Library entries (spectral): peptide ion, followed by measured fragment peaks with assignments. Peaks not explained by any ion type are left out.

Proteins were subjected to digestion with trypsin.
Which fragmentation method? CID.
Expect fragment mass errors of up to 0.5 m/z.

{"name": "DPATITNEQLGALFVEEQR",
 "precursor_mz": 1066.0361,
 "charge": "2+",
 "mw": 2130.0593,
 "peak_list": [[367.02,66,"b4-H2O"],[480.28,117,"b5-H2O"],[561.20,309,"y4"],[660.34,304,"y5"],[661.30,62,"y5 isotope"],[807.39,562,"y6"],[808.47,323,"y6 isotope"],[825.42,87,"b8-NH3"],[842.50,81,"b8"],[920.43,384,"y7"],[921.47,159,"y7 isotope"],[952.46,56,"b9-H2O"],[991.45,280,"y8"],[992.43,91,"y8 isotope"],[1008.84,262,"y18²⁺"],[1030.52,45,"y9-H2O"],[1048.45,1000,"y9"],[1049.46,410,"y9 isotope"],[1083.46,87,"b10"],[1122.56,50,"b11-H2O"],[1140.55,64,"b11"],[1161.65,207,"y10"],[1162.69,121,"y10 isotope"],[1211.68,92,"b12"],[1289.65,272,"y11"],[1290.68,184,"y11 isotope"],[1306.72,57,"b13-H2O"],[1307.68,128,"b13-NH3"],[1308.62,58,"b13-NH3 isotope"],[1324.61,186,"b13"],[1325.63,119,"b13 isotope"],[1418.78,80,"y12"],[1454.79,57,"b14-NH3"],[1471.78,121,"b14"],[1472.73,79,"b14 isotope"],[1532.72,146,"y13"],[1533.79,161,"y13 isotope"],[1553.81,45,"b15-NH3"],[1570.79,135,"b15"],[1571.64,159,"b15 isotope"],[1633.69,310,"y14"],[1634.75,214,"y14 isotope"],[1746.88,104,"y15"],[1747.98,58,"y15 isotope"],[1829.86,50,"y16-H2O"],[1956.77,49,"b18"]]}
Confidence: 0.99